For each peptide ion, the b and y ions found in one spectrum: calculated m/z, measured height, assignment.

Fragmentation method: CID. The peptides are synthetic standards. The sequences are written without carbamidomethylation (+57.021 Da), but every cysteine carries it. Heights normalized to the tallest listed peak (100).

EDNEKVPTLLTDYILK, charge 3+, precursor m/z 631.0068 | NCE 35
187.144	0.2 <y(3)++>
245.077	1.3 <b(2)+>
260.197	2.7 <y(2)+>
326.189	0.2 <y(5)++>
358.167	0.2 <b(6)++>
359.120	0.4 <b(3)+>
373.281	1.6 <y(3)+>
376.713	4.9 <y(6)++>
406.693	1.1 <b(7)++>
457.217	3.5 <b(8)++>
488.162	2.3 <b(4)+>
489.797	7.4 <y(8)++>
513.759	11.0 <b(9)++>
536.344	7.7 <y(4)+>
540.321	0.6 <y(9)++>
570.301	17.5 <b(10)++>
588.847	23.3 <y(10)++>
616.257	2.7 <b(5)+>
620.825	7.2 <b(11)++>
638.382	0.9 <y(11)++>
651.371	23.9 <y(5)+>
678.338	1.3 <b(12)++>
702.429	7.5 <y(12)++>
715.326	12.4 <b(6)+>
752.419	100.0 <y(6)+>
759.870	1.8 <b(13)++>
766.950	2.4 <y(13)++>
812.378	0.7 <b(7)+>
816.412	4.9 <b(14)++>
823.972	13.5 <y(14)++>
865.503	48.2 <y(7)+>
872.954	5.8 <b(15)++>
881.485	1.3 <y(15)++>
913.426	4.6 <b(8)+>
978.587	8.3 <y(8)+>
1026.510	8.4 <b(9)+>
1079.635	2.0 <y(9)+>
1139.594	0.8 <b(10)+>
1176.688	1.3 <y(10)+>
1275.756	0.1 <y(11)+>
1355.669	0.1 <b(12)+>

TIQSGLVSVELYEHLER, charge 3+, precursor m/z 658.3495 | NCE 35
209.126	0.1 <y(3)++>
215.139	14.4 <b(2)+>
342.177	1.4 <y(5)++>
343.198	6.0 <b(3)+>
417.246	3.1 <y(3)+>
423.709	1.5 <y(6)++>
430.230	3.7 <b(4)+>
480.251	3.1 <y(7)++>
487.251	2.5 <b(5)+>
544.772	2.5 <y(8)++>
554.305	2.8 <y(4)+>
594.306	13.7 <y(9)++>
600.335	5.3 <b(6)+>
637.822	32.5 <y(10)++>
683.347	4.0 <y(5)+>
687.357	18.2 <y(11)++>
699.404	4.2 <b(7)+>
772.409	31.9 <y(13)++>
778.901	2.7 <b(14)++>
786.436	2.4 <b(8)+>
815.925	100.0 <y(14)++>
835.443	0.6 <b(15)++>
846.410	1.7 <y(6)+>
885.504	2.4 <b(9)+>
899.965	1.9 <b(16)++>
936.497	7.2 <y(16)++>
959.495	1.1 <y(7)+>
1088.537	0.7 <y(8)+>
1127.631	0.8 <b(11)+>
1187.605	0.3 <y(9)+>
1274.638	0.4 <y(10)+>
1290.694	0.1 <b(12)+>

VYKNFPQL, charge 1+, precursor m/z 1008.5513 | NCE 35
357.213	20.2 <y(3)+>
391.234	2.4 <b(3)+>
504.282	14.9 <y(4)+>
505.277	6.4 <b(4)+>
618.325	6.8 <y(5)+>
652.345	100.0 <b(5)+>
746.420	24.0 <y(6)+>
749.398	4.3 <b(6)+>
877.457	17.6 <b(7)+>
909.483	3.1 <y(7)+>

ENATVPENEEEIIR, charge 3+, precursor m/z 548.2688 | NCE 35
175.119	2.7 <y(1)+>
201.147	0.8 <y(3)++>
244.093	2.1 <b(2)+>
265.668	0.5 <y(4)++>
288.203	4.6 <y(2)+>
315.130	1.0 <b(3)+>
330.190	2.2 <y(5)++>
394.711	1.5 <y(6)++>
401.287	7.8 <y(3)+>
416.178	0.2 <b(4)+>
451.733	6.0 <y(7)++>
515.246	14.3 <b(5)+>
516.254	5.7 <y(8)++>
530.330	36.7 <y(4)+>
564.780	100.0 <y(9)++>
614.314	1.2 <y(10)++>
659.372	13.4 <y(5)+>
664.838	0.6 <y(11)++>
700.357	1.6 <y(12)++>
741.341	0.6 <b(7)+>
757.378	1.3 <y(13)++>
788.415	2.0 <y(6)+>
855.384	0.2 <b(8)+>
902.458	2.0 <y(7)+>
984.427	0.2 <b(9)+>
1031.500	0.2 <y(8)+>
1113.469	0.1 <b(10)+>
1355.596	0.1 <b(12)+>

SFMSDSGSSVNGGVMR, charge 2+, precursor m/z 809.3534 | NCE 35
235.108	3.5 <b(2)+>
306.159	15.0 <y(2)+>
366.148	6.9 <b(3)+>
405.228	7.5 <y(3)+>
410.211	0.4 <y(8)++>
453.180	6.4 <b(4)+>
462.249	9.8 <y(4)+>
482.237	1.7 <y(10)++>
519.271	51.9 <y(5)+>
525.753	0.2 <y(11)++>
568.207	17.0 <b(5)+>
583.267	1.8 <y(12)++>
626.783	12.2 <y(13)++>
633.314	100.0 <y(6)+>
655.239	15.5 <b(6)+>
692.303	82.5 <y(14)++>
712.261	13.1 <b(7)+>
732.382	46.6 <y(7)+>
765.837	11.8 <y(15)++>
819.414	64.0 <y(8)+>
886.325	14.2 <b(9)+>
906.446	39.7 <y(9)+>
963.468	71.1 <y(10)+>
985.393	23.6 <b(10)+>
1050.500	59.0 <y(11)+>
1099.436	20.3 <b(11)+>
1156.458	6.7 <b(12)+>
1165.527	30.5 <y(12)+>
1213.479	4.5 <b(13)+>
1252.559	55.2 <y(13)+>
1312.547	16.8 <b(14)+>
1383.599	11.4 <y(14)+>
1443.588	14.2 <b(15)+>

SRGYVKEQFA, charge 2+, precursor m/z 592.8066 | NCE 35
237.123	12.7 <y(2)+>
244.140	6.6 <b(2)+>
282.150	0.1 <b(5)++>
301.162	1.4 <b(3)+>
346.198	4.3 <b(6)++>
361.198	0.8 <y(6)++>
365.182	4.4 <y(3)+>
410.719	18.0 <b(7)++>
464.225	20.4 <b(4)+>
471.240	1.4 <y(8)++>
474.749	43.5 <b(8)++>
494.225	3.8 <y(4)+>
548.283	46.2 <b(9)++>
563.294	100.0 <b(5)+>
622.320	17.2 <y(5)+>
691.389	73.0 <b(6)+>
721.388	5.3 <y(6)+>
820.431	38.3 <b(7)+>
884.451	1.4 <y(7)+>
941.473	8.5 <y(8)+>
948.490	17.6 <b(8)+>
1095.558	0.1 <b(9)+>

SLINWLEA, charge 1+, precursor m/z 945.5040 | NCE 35
314.207	2.1 <b(3)+>
332.182	2.4 <y(3)+>
428.250	5.3 <b(4)+>
518.261	16.9 <y(4)+>
614.330	51.1 <b(5)+>
632.304	17.9 <y(5)+>
727.414	73.3 <b(6)+>
745.388	22.5 <y(6)+>
856.456	100.0 <b(7)+>
858.472	9.0 <y(7)+>

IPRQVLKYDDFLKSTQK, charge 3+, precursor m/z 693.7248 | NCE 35
211.144	0.5 <b(2)+>
232.129	0.3 <y(4)++>
248.156	0.3 <b(4)++>
275.171	3.3 <y(2)+>
296.177	0.9 <y(5)++>
297.690	3.5 <b(5)++>
352.719	2.1 <y(6)++>
354.232	2.8 <b(6)++>
367.245	4.4 <b(3)+>
376.219	6.6 <y(3)+>
418.279	10.2 <b(7)++>
426.253	6.7 <y(7)++>
463.251	30.2 <y(4)+>
483.766	21.1 <y(8)++>
495.304	6.3 <b(4)+>
499.811	37.3 <b(8)++>
541.280	8.1 <y(9)++>
557.324	47.6 <b(9)++>
591.346	29.1 <y(5)+>
594.372	32.5 <b(5)+>
614.838	40.3 <b(10)++>
622.812	41.1 <y(10)++>
686.859	13.5 <y(11)++>
704.430	17.6 <y(6)+>
707.456	71.2 <b(6)+>
743.401	8.1 <y(12)++>
744.914	56.2 <b(12)++>
792.935	3.7 <y(13)++>
808.962	25.6 <b(13)++>
835.551	48.7 <b(7)+>
851.499	42.1 <y(7)+>
852.478	79.7 <b(14)++>
856.965	6.4 <y(14)++>
903.001	14.2 <b(15)++>
966.525	100.0 <y(8)+>
967.031	100.0 <b(16)++>
983.541	8.1 <y(16)++>
998.615	6.7 <b(8)+>
1081.552	29.5 <y(9)+>
1113.641	11.4 <b(9)+>
1228.668	8.2 <b(10)+>
1244.616	19.1 <y(10)+>
1372.711	2.6 <y(11)+>
1375.737	1.6 <b(11)+>
1488.821	2.6 <b(12)+>

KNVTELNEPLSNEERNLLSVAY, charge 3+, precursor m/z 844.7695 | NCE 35
253.118	5.3 <y(2)+>
342.214	0.1 <b(3)+>
343.198	0.1 <b(6)++>
352.187	3.3 <y(3)+>
439.219	5.5 <y(4)+>
443.261	0.3 <b(4)+>
464.740	0.2 <b(8)++>
468.269	0.2 <y(8)++>
513.267	0.4 <b(9)++>
552.303	2.9 <y(5)+>
569.809	1.1 <b(10)++>
572.304	0.7 <b(5)+>
597.312	1.3 <y(10)++>
613.325	0.7 <b(11)++>
654.333	0.6 <y(11)++>
665.387	3.9 <y(6)+>
685.388	1.3 <b(6)+>
697.849	4.9 <y(12)++>
799.389	1.9 <b(14)++>
799.431	1.9 <b(7)+>
802.918	2.7 <y(14)++>
867.439	0.8 <y(15)++>
877.439	2.7 <b(15)++>
928.473	1.6 <b(8)+>
934.461	5.4 <b(16)++>
935.531	3.2 <y(8)+>
991.003	29.0 <b(17)++>
1025.526	0.7 <b(9)+>
1047.545	73.7 <b(18)++>
1064.573	0.5 <y(9)+>
1091.061	34.0 <b(19)++>
1096.047	1.4 <y(19)++>
1138.610	0.8 <b(10)+>
1140.595	100.0 <b(20)++>
1176.114	30.6 <b(21)++>
1193.616	0.9 <y(10)+>
1225.642	0.1 <b(11)+>
1307.659	0.3 <y(11)+>
1394.691	0.8 <y(12)+>

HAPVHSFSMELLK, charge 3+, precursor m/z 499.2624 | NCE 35
147.113	6.8 <y(1)+>
187.144	0.5 <y(3)++>
203.116	0.5 <b(4)++>
209.103	51.1 <b(2)+>
260.197	7.3 <y(2)+>
271.645	71.4 <b(5)++>
306.156	26.3 <b(3)+>
315.161	50.5 <b(6)++>
317.186	1.3 <y(5)++>
373.281	17.2 <y(3)+>
388.696	11.5 <b(7)++>
405.224	58.4 <b(4)+>
432.212	17.5 <b(8)++>
434.236	2.9 <y(7)++>
502.324	1.2 <y(4)+>
542.283	15.4 <b(5)+>
546.281	31.4 <y(9)++>
562.253	51.9 <b(10)++>
595.816	6.8 <y(10)++>
618.795	81.2 <b(11)++>
629.315	3.8 <b(6)+>
633.364	13.9 <y(5)+>
644.342	100.0 <y(11)++>
675.337	22.7 <b(12)++>
679.860	47.9 <y(12)++>
720.396	53.3 <y(6)+>
776.384	1.5 <b(7)+>
863.416	0.9 <b(8)+>
867.464	36.8 <y(7)+>
954.496	67.9 <y(8)+>
994.456	0.5 <b(9)+>
1091.555	2.0 <y(9)+>
1123.499	1.5 <b(10)+>
1190.624	0.3 <y(10)+>
1236.583	0.7 <b(11)+>

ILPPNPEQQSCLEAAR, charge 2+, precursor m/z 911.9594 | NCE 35
317.193	0.2 <y(3)+>
324.228	0.1 <b(3)+>
446.236	0.1 <y(4)+>
531.753	0.1 <y(9)++>
535.324	0.3 <b(5)+>
559.320	0.1 <y(5)+>
596.275	0.1 <y(10)++>
632.377	0.1 <b(6)+>
701.823	0.4 <y(12)++>
719.350	0.2 <y(6)+>
750.349	0.2 <y(13)++>
761.419	0.2 <b(7)+>
798.875	100.0 <y(14)++>
806.383	0.6 <y(7)+>
855.417	1.0 <y(15)++>
889.478	1.3 <b(8)+>
934.441	0.3 <y(8)+>
1017.536	0.1 <b(9)+>
1062.500	0.4 <y(9)+>
1104.568	0.1 <b(10)+>
1191.542	0.1 <y(10)+>
1264.599	0.2 <b(11)+>
1288.595	1.3 <y(11)+>
1377.683	0.2 <b(12)+>
1402.638	0.2 <y(12)+>
1499.691	0.7 <y(13)+>
1506.726	0.2 <b(13)+>
1577.763	0.1 <b(14)+>
1596.744	0.8 <y(14)+>
1648.800	0.2 <b(15)+>

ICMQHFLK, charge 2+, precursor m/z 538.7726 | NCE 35
260.197	5.9 <y(2)+>
274.122	24.7 <b(2)+>
335.644	0.2 <b(5)++>
336.695	0.1 <y(5)++>
402.215	2.2 <y(6)++>
405.162	4.0 <b(3)+>
407.265	16.2 <y(3)+>
409.178	1.8 <b(6)++>
465.720	1.0 <b(7)++>
482.231	99.1 <y(7)++>
544.324	10.2 <y(4)+>
670.280	10.5 <b(5)+>
672.383	19.8 <y(5)+>
803.423	100.0 <y(6)+>
817.348	19.4 <b(6)+>
930.432	29.6 <b(7)+>
963.454	18.3 <y(7)+>

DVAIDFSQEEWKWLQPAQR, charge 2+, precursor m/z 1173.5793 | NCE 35
374.215	1.3 <y(3)+>
399.224	0.9 <b(4)+>
471.267	64.8 <y(4)+>
514.251	1.6 <b(5)+>
599.326	29.6 <y(5)+>
661.319	4.6 <b(6)+>
671.357	1.2 <y(10)++>
712.410	38.2 <y(6)+>
724.838	1.0 <b(12)++>
735.878	0.4 <y(11)++>
748.351	2.5 <b(7)+>
817.878	1.2 <b(13)++>
874.420	1.2 <b(14)++>
876.410	2.6 <b(8)+>
898.489	100.0 <y(7)+>
1005.452	8.4 <b(9)+>
1022.494	3.9 <b(17)++>
1026.584	32.7 <y(8)+>
1031.013	5.0 <y(16)++>
1086.523	2.3 <b(18)++>
1134.495	14.6 <b(10)+>
1212.664	29.4 <y(9)+>
1320.574	11.9 <b(11)+>
1341.706	18.5 <y(10)+>
1448.669	2.4 <b(12)+>
1470.749	10.8 <y(11)+>
1598.807	4.8 <y(12)+>
1634.749	7.0 <b(13)+>
1685.839	9.0 <y(13)+>
1747.833	7.5 <b(14)+>
1832.908	2.6 <y(14)+>
1875.891	11.1 <b(15)+>
1947.935	3.1 <y(15)+>